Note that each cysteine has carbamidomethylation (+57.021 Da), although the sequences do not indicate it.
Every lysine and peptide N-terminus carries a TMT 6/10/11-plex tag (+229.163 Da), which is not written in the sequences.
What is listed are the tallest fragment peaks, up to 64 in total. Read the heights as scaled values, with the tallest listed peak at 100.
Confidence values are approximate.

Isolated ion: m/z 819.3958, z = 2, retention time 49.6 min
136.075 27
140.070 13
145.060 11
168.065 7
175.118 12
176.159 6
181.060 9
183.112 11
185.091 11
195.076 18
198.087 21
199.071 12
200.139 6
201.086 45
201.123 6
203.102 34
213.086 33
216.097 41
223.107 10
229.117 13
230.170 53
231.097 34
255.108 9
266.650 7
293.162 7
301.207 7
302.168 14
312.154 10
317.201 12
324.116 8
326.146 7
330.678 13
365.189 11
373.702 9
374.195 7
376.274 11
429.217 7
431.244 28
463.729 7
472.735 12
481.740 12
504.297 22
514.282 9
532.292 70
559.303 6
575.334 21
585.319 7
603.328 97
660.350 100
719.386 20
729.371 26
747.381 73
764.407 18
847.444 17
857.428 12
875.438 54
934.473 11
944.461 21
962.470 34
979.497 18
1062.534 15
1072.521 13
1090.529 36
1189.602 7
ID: SNTAGSQSQVETEA
P(correct): 99%
Lower-ranked matches: none in contention
PTMs: only the fixed ones
Error: +1.7 ppm
Cleavages seen: 10 of 13
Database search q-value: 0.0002
Source protein: Peptidyl-prolyl cis-trans isomerase FKBP4 (FKBP4, Q02790)
Observed mass: 1636.777 Da
Residues the ladder does not order: E11-A14
Fragment assignments:
  317.201 b1 +S
  431.244 b2 +N
  532.292 b3 +T
  603.328 b4 +A
  660.350 b5 +G
  747.381 b6 +S
  875.438 b7 +Q
  962.470 b8 +S
  1090.529 b9 +Q
  1189.602 b10 +V
  201.086 y2-H2O
  514.282 b3-H2O
  585.319 b4-H2O
  729.371 b6-H2O
  857.428 b7-H2O
  944.461 b8-H2O
  1072.521 b9-H2O
  504.297 a3
  575.334 a4
  719.386 a6
  847.444 a7
  934.473 a8
  1062.534 a9
  145.060 internal GS
  198.087 internal NT-H2O
  201.123 internal VE-CO
  203.102 internal ET-CO
  213.086 internal ET-H2O
  216.097 internal NT
  229.117 internal VE
  231.097 internal ET
  230.170 intact tag

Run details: Sample source (organism): Homo sapiens. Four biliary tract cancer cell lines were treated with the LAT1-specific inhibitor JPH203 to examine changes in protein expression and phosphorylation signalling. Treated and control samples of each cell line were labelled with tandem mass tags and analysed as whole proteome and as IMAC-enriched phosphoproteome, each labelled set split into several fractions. Sample conditions: strain: KKU-213; material: biliary tract cancer cells; extract: whole proteome. Protein digestion was performed with trypsin. What were the spectra measured on? Q Exactive.